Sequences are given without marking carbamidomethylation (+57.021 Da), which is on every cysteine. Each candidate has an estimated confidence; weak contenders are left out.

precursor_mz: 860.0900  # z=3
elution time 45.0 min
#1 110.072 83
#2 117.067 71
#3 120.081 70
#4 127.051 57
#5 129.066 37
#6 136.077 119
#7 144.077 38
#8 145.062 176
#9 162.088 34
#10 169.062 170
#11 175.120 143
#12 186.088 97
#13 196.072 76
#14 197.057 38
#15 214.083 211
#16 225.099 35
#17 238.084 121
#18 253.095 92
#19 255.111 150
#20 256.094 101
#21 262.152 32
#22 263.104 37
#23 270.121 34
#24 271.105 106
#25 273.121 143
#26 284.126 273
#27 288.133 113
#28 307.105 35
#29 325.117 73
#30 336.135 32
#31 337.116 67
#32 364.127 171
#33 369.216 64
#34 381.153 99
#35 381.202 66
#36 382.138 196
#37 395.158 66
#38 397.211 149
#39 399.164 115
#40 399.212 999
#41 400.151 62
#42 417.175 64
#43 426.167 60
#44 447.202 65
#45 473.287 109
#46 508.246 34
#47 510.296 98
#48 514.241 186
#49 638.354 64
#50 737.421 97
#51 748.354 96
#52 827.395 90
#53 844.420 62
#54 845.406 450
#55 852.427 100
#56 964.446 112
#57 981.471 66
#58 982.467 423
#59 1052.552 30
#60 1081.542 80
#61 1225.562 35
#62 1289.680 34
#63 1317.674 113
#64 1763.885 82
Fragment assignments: 175.120 = y1, 262.152 = y2, 399.212 = y3, 514.241 = y4, 748.354 = y6, 845.406 = y7, 982.467 = y8, 1225.562 = y11, 1081.542 = y20²⁺, 145.062 = b2, 417.175 = b5, 381.202 = y3-H2O, 827.395 = y7-H2O, 127.051 = b2-H2O, 214.083 = b3-H2O, 271.105 = b4-H2O, 399.164 = b5-H2O, 400.151 = b5-NH3, 117.067 = a2, 129.066 = internal-AG, 186.088 = internal-GQ, 225.099 = internal-HS, 253.095 = internal-DH, 255.111 = internal-SGQ-H2O, 273.121 = internal-SGQ, 284.126 = internal-PAD, 381.153 = internal-AGDH, 397.211 = internal-PADL, 447.202 = internal-DHPP, 510.296 = internal-PADLL, 638.354 = internal-PADLLQ, 110.072 = immonium H
Peptide matches:
  GSSGQPADLLQVLSAGDHPPHN[Deamidated]HSR	fairly confident, 90%
Error: +6.3 ppm
Backbone bonds with an ion: 10 of 24
Measured neutral mass: 2577.248 Da
Order taken from the database: G1-S2, S3-Q5, P6-S14, A15-D17, P20-H21

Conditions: The sample derives from Homo sapiens. Protein cleavage by trypsin. Method used for fragmentation: HCD.